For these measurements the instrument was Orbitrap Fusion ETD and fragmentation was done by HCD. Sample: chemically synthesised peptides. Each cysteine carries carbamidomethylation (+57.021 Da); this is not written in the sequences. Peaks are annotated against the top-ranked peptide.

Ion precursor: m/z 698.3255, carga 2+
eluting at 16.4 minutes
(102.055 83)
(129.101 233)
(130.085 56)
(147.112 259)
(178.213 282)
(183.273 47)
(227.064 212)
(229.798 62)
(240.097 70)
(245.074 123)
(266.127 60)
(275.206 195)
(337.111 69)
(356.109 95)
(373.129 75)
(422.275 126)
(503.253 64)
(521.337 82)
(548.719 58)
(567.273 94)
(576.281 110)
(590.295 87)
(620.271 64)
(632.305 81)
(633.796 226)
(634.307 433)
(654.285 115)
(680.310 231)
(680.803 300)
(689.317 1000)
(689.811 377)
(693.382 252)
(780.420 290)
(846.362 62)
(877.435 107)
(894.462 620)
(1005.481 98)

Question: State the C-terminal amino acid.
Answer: Lysine [K].

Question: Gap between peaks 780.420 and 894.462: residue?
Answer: A difference of 114.042 is observed; it matches asparagine (N), residue mass 114.043.

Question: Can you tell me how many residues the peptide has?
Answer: 12 residues.

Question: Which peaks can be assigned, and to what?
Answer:
102.055  a1
129.101  y1-H2O
130.085  y1-NH3
147.112  y1
227.064  b2-H2O
245.074  b2
275.206  y2
356.109  b3-H2O
373.129  internal DEQ
422.275  y3
503.253  y9-NH3++
521.337  y4
567.273  y10-H2O++
576.281  y10++
633.796  y11++
689.317  parent-H2O++
689.811  parent-NH3++
693.382  y6
780.420  y7
877.435  y8-NH3
894.462  y8
1005.481  y9-NH3

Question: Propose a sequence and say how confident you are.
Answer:
#1 EDEQNSGDVFKK 0.99

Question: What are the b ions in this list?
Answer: b2.

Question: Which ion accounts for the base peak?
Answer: m/z 689.317 is parent-H2O++: the whole peptide after loss of water.

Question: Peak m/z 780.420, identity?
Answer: mz=780.420; ion=y7; description=the last 7 residues (SGDVFKK), charge 1+